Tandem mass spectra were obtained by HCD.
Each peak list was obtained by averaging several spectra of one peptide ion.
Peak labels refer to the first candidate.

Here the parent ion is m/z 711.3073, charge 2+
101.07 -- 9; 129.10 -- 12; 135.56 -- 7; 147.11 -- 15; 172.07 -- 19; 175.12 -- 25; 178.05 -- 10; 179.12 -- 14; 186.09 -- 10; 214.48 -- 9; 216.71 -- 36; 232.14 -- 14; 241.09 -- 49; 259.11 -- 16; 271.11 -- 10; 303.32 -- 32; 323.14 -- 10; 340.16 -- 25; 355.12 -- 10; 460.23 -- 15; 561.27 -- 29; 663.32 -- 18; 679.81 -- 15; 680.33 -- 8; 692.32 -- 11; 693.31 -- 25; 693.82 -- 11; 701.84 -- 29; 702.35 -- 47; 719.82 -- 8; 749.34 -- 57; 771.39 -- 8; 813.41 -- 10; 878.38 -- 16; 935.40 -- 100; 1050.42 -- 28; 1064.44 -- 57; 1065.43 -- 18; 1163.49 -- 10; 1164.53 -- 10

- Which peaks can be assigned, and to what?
  172.07: b2 | 175.12: y1 | 232.14: y2 | 241.09: b3-H2O | 259.11: b3 | 340.16: b4-H2O | 460.23: y4 | 561.27: y5 | 692.32: y6 | 749.34: y7 | 878.38: y8 | 935.40: y9 | 1064.44: y10 | 1065.43: y10 isotope

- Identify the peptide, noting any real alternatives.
  NGSVD[Methyl]GEGMTNNGR (almost certain, 99%)

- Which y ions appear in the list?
  y1, y2, y4, y5, y6, y7, y8, y9 and y10.

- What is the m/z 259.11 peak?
  m/z 259.11: b3, the first 3 residues (NGS), charge 1+.